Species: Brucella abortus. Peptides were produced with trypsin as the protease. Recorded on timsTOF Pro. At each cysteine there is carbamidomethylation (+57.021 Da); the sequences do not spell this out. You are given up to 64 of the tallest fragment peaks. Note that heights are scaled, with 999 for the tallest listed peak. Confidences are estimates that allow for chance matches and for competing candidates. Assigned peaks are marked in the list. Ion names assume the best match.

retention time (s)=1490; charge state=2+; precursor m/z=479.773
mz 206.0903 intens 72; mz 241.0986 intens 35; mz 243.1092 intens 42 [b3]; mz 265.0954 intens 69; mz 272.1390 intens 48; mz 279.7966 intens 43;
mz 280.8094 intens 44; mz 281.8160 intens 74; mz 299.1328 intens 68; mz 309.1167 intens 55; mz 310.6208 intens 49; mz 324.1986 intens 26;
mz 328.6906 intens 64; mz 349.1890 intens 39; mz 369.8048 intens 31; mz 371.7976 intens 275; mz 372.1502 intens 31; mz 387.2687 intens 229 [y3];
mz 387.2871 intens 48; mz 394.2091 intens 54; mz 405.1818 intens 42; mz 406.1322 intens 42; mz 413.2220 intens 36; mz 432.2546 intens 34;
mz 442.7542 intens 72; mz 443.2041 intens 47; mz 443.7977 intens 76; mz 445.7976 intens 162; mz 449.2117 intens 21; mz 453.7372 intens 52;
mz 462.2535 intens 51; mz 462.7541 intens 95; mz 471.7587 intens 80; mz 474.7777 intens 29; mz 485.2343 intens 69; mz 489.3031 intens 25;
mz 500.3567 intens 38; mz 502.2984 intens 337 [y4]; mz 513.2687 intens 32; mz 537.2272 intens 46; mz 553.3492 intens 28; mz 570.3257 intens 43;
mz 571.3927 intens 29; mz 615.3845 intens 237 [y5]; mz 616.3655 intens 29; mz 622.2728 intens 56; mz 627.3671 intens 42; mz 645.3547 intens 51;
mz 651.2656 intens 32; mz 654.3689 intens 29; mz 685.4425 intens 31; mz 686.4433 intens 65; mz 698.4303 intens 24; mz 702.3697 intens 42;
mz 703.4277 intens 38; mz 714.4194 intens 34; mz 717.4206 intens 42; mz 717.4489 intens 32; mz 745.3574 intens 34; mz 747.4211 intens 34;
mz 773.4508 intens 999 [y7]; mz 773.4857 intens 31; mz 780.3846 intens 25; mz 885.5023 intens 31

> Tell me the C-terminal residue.
R, arginine.

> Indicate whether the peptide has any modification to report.
No, none.

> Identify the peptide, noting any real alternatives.
GQGTIDVLR
ID confidence: 99%

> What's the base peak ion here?
Ion: y7. m/z: 773.4508. Corresponds to the last 7 residues (GTIDVLR), charge 1+.

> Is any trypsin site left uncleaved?
None were missed.

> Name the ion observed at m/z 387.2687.
m/z 387.2687 is y3: the last 3 residues (VLR), charge 1+.